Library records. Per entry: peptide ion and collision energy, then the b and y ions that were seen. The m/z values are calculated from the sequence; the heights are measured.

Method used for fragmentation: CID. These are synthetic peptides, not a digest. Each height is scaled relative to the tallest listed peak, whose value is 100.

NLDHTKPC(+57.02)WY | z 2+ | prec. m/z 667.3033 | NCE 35
228.1343 <12> = b2
291.1375 <1> = b5^2+
343.1612 <8> = b3
355.1850 <2> = b6^2+
368.1605 <18> = y2
377.1731 <1> = y5^2+
480.2201 <22> = b4
483.7267 <4> = b8^2+
496.2263 <46> = y7^2+
528.1911 <9> = y3
553.7398 <55> = y8^2+
576.7664 <100> = b9^2+
581.2678 <36> = b5
610.2819 <18> = y9^2+
625.2439 <95> = y4
709.3628 <52> = b6
753.3389 <35> = y5
806.4155 <3> = b7
854.3865 <49> = y6
966.4462 <19> = b8
991.4454 <44> = y7
1106.4724 <34> = y8
1152.5255 <2> = b9
1219.5564 <1> = y9

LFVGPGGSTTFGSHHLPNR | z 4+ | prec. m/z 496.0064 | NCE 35
175.1190 <1> = y1
193.6110 <1> = y3^2+
250.1530 <1> = y4^2+
261.1598 <42> = b2
287.4877 <1> = y7^3+
289.1619 <1> = y2
306.4949 <1> = y8^3+
318.6824 <2> = y5^2+
355.5177 <2> = y9^3+
360.2282 <9> = b3
386.2146 <3> = y3
387.2119 <2> = y6^2+
389.2002 <4> = y10^3+
417.2496 <6> = b4
422.8828 <3> = y11^3+
430.7279 <1> = y7^2+
459.2386 <9> = y8^2+
489.9078 <3> = y14^3+
499.2987 <1> = y4
514.3024 <1> = b5
522.2587 <72> = y15^3+
532.6037 <10> = b16^3+
532.7728 <10> = y9^2+
541.2659 <100> = y16^3+
564.9546 <1> = b17^3+
571.3239 <1> = b6
583.2967 <9> = y10^2+
623.3115 <39> = y18^3+
628.3453 <1> = b7
633.8206 <4> = y11^2+
636.3576 <2> = y5
673.3304 <1> = b14^2+
677.3365 <2> = y12^2+
705.8473 <3> = y13^2+
715.3774 <1> = b8
734.3580 <4> = y14^2+
741.8599 <1> = b15^2+
773.4165 <1> = y6
782.8844 <3> = y15^2+
798.4019 <1> = b16^2+
811.3951 <4> = y16^2+
816.4250 <1> = b9
860.4485 <1> = y7
860.9293 <1> = y17^2+
917.4700 <1> = y8
917.4727 <1> = b10

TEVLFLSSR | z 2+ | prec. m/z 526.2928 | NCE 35
175.1190 <3> = y1
231.0975 <60> = b2
262.1510 <15> = y2
305.1714 <1> = y5^2+
330.1660 <47> = b3
349.1830 <44> = y3
411.2476 <8> = y7^2+
443.2500 <35> = b4
462.2671 <48> = y4
475.7689 <1> = y8^2+
590.3184 <22> = b5
609.3355 <91> = y5
703.4025 <28> = b6
722.4196 <76> = y6
790.4345 <12> = b7
821.4880 <100> = y7
877.4666 <3> = b8
950.5306 <1> = y8

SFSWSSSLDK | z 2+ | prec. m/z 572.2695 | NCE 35
235.1077 <26> = b2
262.1397 <3> = y2
275.1476 <1> = y5^2+
318.6636 <1> = y6^2+
322.1397 <8> = b3
375.2238 <2> = y3
411.7032 <1> = y7^2+
455.2193 <9> = y8^2+
462.2558 <8> = y4
508.2191 <5> = b4
528.7535 <2> = y9^2+
549.2878 <14> = y5
595.2511 <3> = b5
636.3199 <33> = y6
682.2831 <2> = b6
769.3151 <1> = b7
822.3992 <23> = y7
882.3992 <1> = b8
909.4312 <100> = y8
997.4261 <4> = b9
1056.4996 <1> = y9

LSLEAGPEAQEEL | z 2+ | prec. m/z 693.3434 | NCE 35
201.1234 <2> = b2
261.1445 <6> = y2
314.2074 <6> = b3
390.1871 <10> = y3
443.2500 <57> = b4
514.2871 <47> = b5
518.2457 <23> = y4
571.3086 <31> = b6
589.2828 <24> = y5
668.3614 <4> = b7
718.3254 <2> = y6
797.4039 <35> = b8
815.3781 <32> = y7
868.4411 <36> = b9
872.3996 <92> = y8
943.4367 <100> = y9
996.4996 <34> = b10
1072.4794 <19> = y10
1125.5422 <35> = b11
1185.5634 <1> = y11
1254.5848 <19> = b12
1272.5955 <1> = y12

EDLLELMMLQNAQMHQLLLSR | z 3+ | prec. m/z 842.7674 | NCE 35
245.0768 <1> = b2
262.1510 <2> = y2
358.1609 <4> = b3
365.2345 <1> = y6^2+
375.2350 <4> = y3
433.7640 <1> = y7^2+
471.2449 <5> = b4
488.3191 <6> = y4
499.2842 <2> = y8^2+
563.3135 <11> = y9^2+
598.8320 <18> = y10^2+
600.2875 <8> = b5
601.4032 <9> = y5
655.8535 <35> = y11^2+
713.3716 <15> = b6
719.8828 <59> = y12^2+
729.4617 <15> = y6
776.4249 <53> = y13^2+
866.5207 <5> = y7
899.4202 <8> = b15^2+
907.4653 <98> = y15^2+
964.0074 <100> = y16^2+
975.4526 <11> = b8
997.5612 <2> = y8
1019.9916 <16> = b17^2+
1028.5287 <94> = y17^2+
1076.5336 <4> = b18^2+
1085.0707 <11> = y18^2+
1088.5366 <16> = b9
1125.6198 <6> = y9
1176.5917 <3> = b20^2+
1196.6569 <3> = y10
1199.1262 <3> = y20^2+
1216.5952 <6> = b10
1310.6997 <2> = y11
1330.6382 <2> = b11
1401.6753 <2> = b12
1438.7583 <1> = y12
1529.7339 <1> = b13
1660.7743 <1> = b14

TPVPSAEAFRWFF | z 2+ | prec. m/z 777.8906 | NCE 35
298.1761 <18> = b3
313.1547 <3> = y2
395.2289 <1> = b4
437.2239 <1> = y6^2+
482.2609 <1> = b5
499.2340 <2> = y3
528.7773 <1> = b10^2+
537.2638 <1> = y8^2+
553.2980 <2> = b6
580.7798 <1> = y9^2+
621.8170 <8> = b11^2+
629.3062 <59> = y10^2+
655.3351 <8> = y4
678.8404 <42> = y11^2+
682.3406 <4> = b7
695.3511 <30> = b12^2+
727.3668 <5> = y12^2+
753.3777 <2> = b8
802.4035 <7> = y5
873.4406 <10> = y6
900.4462 <2> = b9
1002.4832 <10> = y7
1056.5472 <6> = b10
1073.5204 <6> = y8
1160.5524 <7> = y9
1242.6266 <4> = b11
1257.6051 <100> = y10
1356.6736 <5> = y11
1389.6949 <1> = b12
1453.7263 <1> = y12

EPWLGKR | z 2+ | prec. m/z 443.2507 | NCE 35
175.1190 <15> = y1
227.1026 <4> = b2
237.1634 <1> = y4^2+
303.2139 <3> = y2
330.2030 <59> = y5^2+
356.1949 <4> = b6^2+
360.2354 <32> = y3
378.7294 <100> = y6^2+
413.1819 <9> = b3
473.3195 <11> = y4
526.2660 <4> = b4
583.2875 <2> = b5
659.3987 <13> = y5
711.3824 <10> = b6
756.4515 <4> = y6

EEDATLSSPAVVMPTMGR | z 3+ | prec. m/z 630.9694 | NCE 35
232.1404 <1> = y2
259.0925 <1> = b2
281.1443 <10> = y5^2+
346.6646 <9> = y6^2+
363.1809 <1> = y3
374.1194 <1> = b3
396.1988 <2> = y7^2+
445.7330 <4> = y8^2+
464.2286 <4> = y4
481.2515 <2> = y9^2+
529.7779 <5> = y10^2+
546.2042 <4> = b5
561.2814 <100> = y5
573.2939 <6> = y11^2+
616.8099 <11> = y12^2+
659.2883 <3> = b6
673.3520 <5> = y13^2+
692.3218 <21> = y6
723.8758 <2> = y14^2+
746.3203 <2> = b7
759.3943 <1> = y15^2+
791.3903 <12> = y7
816.9078 <4> = y16^2+
833.3523 <3> = b8
890.4587 <2> = y8
930.4051 <2> = b9
961.4958 <1> = y9
1001.4422 <2> = b10
1058.5486 <1> = y10
1100.5106 <3> = b11
1145.5806 <1> = y11
1199.5790 <5> = b12
1330.6195 <2> = b13